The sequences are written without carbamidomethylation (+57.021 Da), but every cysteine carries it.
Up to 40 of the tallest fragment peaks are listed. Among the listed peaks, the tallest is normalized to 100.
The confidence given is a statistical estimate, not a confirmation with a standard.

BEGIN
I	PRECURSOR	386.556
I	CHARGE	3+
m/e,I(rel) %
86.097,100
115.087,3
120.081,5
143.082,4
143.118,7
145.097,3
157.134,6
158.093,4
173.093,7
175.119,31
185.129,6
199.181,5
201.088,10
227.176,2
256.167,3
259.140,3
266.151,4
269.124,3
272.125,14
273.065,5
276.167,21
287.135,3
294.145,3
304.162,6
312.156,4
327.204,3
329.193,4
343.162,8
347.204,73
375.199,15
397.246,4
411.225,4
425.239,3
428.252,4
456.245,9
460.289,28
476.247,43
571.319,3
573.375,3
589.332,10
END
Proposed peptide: LAAEALITAER - firm, 99%
Modifications: none; Formula: C50H88N14O17; Matched intensity: 63%; Backbone bonds with an ion: 8 of 10; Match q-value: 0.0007; Protein: BCAS2 protein (SMACR_03234, A0A8S8ZWN6); Position in protein: 24-34; Taxon: Sordaria macrospora
Peak labels: imm. L/I = 86.097; internal AA-CO = 115.087; internal AA = 143.082; internal TA-CO = 145.097; a2 = 157.134; y1-NH3 = 158.093; internal TA = 173.093; y1 = 175.119; b2 = 185.129; internal LI-CO = 199.181; internal AE = 201.088; internal LI = 227.176; b3 = 256.167; internal AAE = 272.125; y2-NH3 = 287.135; y2 = 304.162; internal AAEA = 343.162; y3 = 375.199; a5 = 428.252; b5 = 456.245; y4 = 476.247; y5-H2O = 571.319; y5 = 589.332

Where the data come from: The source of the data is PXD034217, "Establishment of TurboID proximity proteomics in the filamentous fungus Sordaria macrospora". The origin of the sample is Sordaria macrospora. Conditions of this sample: material: mycelium; medium: Sordaria Westergaard's medium with 50 nM biotin and 40 mg/L arginine; time: 4 days growth; treatment: biotin boost 10 µM, 30 min; extract: biotin affinity purification (Strep-Tactin). Proteolysis: trypsin. Instrument used: Q Exactive HF. Multiply charged fragments may be listed at their singly charged m/z, since the data were charge-deconvoluted.